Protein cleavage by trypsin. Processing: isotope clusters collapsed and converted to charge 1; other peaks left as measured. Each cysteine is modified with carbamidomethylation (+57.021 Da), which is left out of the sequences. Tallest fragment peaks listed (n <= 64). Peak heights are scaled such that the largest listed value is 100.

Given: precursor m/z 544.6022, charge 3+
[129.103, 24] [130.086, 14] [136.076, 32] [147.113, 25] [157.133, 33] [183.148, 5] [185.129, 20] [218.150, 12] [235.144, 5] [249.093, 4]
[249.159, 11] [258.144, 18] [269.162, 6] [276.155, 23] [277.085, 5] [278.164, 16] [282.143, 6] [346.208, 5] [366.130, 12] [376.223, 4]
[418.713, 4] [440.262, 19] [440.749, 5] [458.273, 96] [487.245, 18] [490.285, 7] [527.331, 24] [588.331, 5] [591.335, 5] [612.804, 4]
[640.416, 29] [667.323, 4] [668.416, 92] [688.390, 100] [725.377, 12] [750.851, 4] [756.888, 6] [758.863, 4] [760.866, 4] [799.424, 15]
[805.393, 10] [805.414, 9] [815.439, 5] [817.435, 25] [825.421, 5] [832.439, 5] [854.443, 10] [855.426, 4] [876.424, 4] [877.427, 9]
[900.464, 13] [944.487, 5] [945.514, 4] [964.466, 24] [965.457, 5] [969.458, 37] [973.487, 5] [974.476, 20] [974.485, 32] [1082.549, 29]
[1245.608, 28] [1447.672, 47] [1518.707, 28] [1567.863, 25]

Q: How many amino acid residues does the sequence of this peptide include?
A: Number of residues: 14.

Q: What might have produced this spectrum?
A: LASDYLDEHEIQAK
Est. probability: 99%

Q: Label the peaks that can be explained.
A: y1 147.11, y2 218.15, y3 346.21, y5 588.33, y7 854.44, y8 969.46, y9 1082.55, y10 1245.61, y12 1447.67, y13 1518.71, b2 185.13, y1-18 129.10, y1-17 130.09, y7-18^2+ 418.71, y13-18^2+ 750.85, a2 157.13, internal-SDY 366.13, imm(Y) 136.08